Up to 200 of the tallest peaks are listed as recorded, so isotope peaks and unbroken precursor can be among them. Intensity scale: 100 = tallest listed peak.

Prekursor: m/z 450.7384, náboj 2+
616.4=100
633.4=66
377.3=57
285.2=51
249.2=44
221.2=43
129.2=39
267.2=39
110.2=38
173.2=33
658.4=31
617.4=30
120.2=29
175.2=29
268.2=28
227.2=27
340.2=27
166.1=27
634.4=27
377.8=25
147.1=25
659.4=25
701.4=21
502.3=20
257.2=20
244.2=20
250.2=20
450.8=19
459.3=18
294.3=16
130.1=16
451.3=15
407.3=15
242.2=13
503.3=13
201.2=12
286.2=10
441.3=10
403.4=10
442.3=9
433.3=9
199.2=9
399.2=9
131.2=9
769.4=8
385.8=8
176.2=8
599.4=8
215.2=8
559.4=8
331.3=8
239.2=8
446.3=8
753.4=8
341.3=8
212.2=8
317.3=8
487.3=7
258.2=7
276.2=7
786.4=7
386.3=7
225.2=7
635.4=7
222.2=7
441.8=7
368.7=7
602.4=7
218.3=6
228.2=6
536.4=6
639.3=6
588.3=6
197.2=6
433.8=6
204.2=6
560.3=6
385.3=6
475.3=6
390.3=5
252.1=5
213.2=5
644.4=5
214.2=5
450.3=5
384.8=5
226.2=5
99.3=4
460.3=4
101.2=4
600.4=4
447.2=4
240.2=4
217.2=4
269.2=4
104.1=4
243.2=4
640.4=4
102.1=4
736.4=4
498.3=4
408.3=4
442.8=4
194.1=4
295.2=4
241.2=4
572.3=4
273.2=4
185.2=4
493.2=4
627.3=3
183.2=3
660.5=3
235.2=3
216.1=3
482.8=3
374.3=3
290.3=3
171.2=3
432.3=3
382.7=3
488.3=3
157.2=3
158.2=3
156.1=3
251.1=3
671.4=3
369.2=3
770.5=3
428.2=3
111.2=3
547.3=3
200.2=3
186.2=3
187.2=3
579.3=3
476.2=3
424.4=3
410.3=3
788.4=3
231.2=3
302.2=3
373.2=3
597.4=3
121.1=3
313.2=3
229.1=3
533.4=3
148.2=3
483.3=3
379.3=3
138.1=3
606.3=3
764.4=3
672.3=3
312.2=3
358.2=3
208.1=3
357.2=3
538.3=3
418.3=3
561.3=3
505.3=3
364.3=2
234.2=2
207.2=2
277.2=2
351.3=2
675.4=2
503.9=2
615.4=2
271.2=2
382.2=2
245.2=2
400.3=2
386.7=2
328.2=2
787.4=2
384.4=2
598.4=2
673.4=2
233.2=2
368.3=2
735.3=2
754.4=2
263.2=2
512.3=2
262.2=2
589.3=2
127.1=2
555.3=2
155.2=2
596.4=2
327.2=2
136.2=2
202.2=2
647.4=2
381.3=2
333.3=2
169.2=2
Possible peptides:
* FHNVLDR (moderate, 80%)
Observed mass: 899.462 Da
Interpreted peaks: 175.2 y1, 403.4 y3, 502.3 y4, 616.4 y5, 377.3 y6(2+), 285.2 b2, 399.2 b3, 599.4 y5-17, 267.2 b2-18, 257.2 a2, 110.2 imm. H, 400.3 b3 13C, 600.4 y5-17 13C, 617.4 y5 13C

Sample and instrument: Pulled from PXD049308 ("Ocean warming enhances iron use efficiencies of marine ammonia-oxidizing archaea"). organism=Nitrosopumilus maritimus SCM1. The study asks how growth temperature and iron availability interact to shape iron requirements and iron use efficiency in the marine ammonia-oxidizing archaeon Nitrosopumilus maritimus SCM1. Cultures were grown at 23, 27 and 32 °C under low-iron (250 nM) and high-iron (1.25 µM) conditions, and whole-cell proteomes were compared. The sample: strain: SCM1; material: whole cells; medium: trace metal clean medium with 1 mM ammonia. Digest: trypsin. The experiment used Orbitrap Fusion as its mass spectrometer. Fragment tolerance: 0.5 m/z.